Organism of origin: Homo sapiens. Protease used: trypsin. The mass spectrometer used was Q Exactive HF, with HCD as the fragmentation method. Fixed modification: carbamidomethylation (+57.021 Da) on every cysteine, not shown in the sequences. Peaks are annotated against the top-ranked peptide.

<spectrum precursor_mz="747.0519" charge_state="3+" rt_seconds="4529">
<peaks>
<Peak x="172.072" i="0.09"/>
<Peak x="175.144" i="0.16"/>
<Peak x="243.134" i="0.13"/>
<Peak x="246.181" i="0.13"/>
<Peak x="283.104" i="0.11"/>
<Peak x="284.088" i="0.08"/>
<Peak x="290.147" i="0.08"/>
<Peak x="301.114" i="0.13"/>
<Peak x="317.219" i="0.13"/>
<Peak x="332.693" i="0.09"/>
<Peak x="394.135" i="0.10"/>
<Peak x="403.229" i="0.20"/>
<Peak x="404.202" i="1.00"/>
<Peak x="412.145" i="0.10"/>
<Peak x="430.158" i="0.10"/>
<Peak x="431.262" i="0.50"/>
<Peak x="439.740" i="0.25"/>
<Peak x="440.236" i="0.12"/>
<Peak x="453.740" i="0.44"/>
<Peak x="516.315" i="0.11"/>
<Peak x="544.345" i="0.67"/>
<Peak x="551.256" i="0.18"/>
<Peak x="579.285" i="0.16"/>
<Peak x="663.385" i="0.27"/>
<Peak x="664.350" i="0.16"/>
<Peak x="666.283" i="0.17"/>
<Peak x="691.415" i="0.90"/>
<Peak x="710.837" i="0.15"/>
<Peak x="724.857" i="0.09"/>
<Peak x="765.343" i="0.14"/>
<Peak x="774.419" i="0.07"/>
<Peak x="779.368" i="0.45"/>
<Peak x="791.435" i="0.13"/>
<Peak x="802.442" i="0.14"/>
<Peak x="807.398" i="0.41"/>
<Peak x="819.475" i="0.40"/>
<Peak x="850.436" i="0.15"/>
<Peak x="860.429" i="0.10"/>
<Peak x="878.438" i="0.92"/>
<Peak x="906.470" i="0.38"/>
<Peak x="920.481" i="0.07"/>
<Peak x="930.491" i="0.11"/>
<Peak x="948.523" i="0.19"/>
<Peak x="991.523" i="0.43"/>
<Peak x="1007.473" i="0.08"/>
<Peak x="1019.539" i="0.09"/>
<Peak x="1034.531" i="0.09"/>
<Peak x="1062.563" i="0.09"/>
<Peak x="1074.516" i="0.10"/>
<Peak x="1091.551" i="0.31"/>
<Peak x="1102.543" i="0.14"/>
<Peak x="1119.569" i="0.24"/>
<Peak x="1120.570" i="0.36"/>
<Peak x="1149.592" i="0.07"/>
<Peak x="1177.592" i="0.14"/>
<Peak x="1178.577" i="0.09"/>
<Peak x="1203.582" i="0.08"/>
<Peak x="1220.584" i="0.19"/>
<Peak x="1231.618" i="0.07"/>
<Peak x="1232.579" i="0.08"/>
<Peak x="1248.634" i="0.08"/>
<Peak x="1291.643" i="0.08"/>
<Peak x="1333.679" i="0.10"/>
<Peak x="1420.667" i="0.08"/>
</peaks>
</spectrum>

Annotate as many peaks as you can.
283.104  internal EGN-H2O
301.114  internal EGN
403.229  y4
404.202  b7++
430.158  internal EGNE
453.740  b8++
516.315  y5
551.256  b5
663.385  y6
664.350  b6
724.857  b13++
774.419  y7-NH3
791.435  y7
807.398  b7
906.470  b8
920.481  y8
1019.539  b9
1034.531  y9
1074.516  y10-NH3
1091.551  y10
1203.582  y11-NH3
1220.584  y11
1333.679  y12

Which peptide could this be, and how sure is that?
* LGEHNIE(me)VLEGNEQFINAAK - good